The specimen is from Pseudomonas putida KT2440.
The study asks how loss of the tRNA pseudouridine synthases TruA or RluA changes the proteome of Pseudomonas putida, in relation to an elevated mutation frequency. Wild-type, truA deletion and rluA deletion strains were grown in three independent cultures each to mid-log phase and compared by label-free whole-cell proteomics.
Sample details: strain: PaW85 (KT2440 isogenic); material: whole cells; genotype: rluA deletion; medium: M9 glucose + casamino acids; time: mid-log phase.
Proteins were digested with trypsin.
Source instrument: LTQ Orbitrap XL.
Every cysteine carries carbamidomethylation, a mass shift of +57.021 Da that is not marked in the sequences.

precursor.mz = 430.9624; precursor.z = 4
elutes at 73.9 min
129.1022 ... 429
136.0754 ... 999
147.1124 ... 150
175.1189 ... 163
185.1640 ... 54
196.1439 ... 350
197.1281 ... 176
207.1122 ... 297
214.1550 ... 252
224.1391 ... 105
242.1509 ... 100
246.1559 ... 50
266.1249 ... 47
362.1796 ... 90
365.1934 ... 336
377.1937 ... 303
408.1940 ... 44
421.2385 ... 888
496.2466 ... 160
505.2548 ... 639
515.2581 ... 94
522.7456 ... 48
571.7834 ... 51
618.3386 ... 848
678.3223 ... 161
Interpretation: AYSEKVIDHYENPR
Confidence: fairly confident
Lower-ranked matches: none in contention
Mods: none; Error: -0.7 ppm; Cleavages seen: 6 of 13; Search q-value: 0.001; Source protein: Iron-sulfur cluster assembly scaffold protein IscU (iscU, Q88PK7); Protein positions: 2-15; Taxon: Pseudomonas putida; Residues the ladder does not order: A1-Y2, S3-K5, V6-D8, E11-P13
Ions assigned:
129.1022 ... 429 = ?
136.0754 ... 999 = imm. Y
147.1124 ... 150 = ?
175.1189 ... 163 = y(1)
185.1640 ... 54 = ?
196.1439 ... 350 = ?
197.1281 ... 176 = ?
207.1122 ... 297 = a(2)
214.1550 ... 252 = ?
224.1391 ... 105 = ?
242.1509 ... 100 = ?
246.1559 ... 50 = ?
266.1249 ... 47 = ?
362.1796 ... 90 = ?
365.1934 ... 336 = ?
377.1937 ... 303 = ?
408.1940 ... 44 = y(6)^2
421.2385 ... 888 = ?
496.2466 ... 160 = y(12)^3
505.2548 ... 639 = ?
515.2581 ... 94 = y(4)
522.7456 ... 48 = ?
571.7834 ... 51 = y(9)^2
618.3386 ... 848 = ?
678.3223 ... 161 = y(5)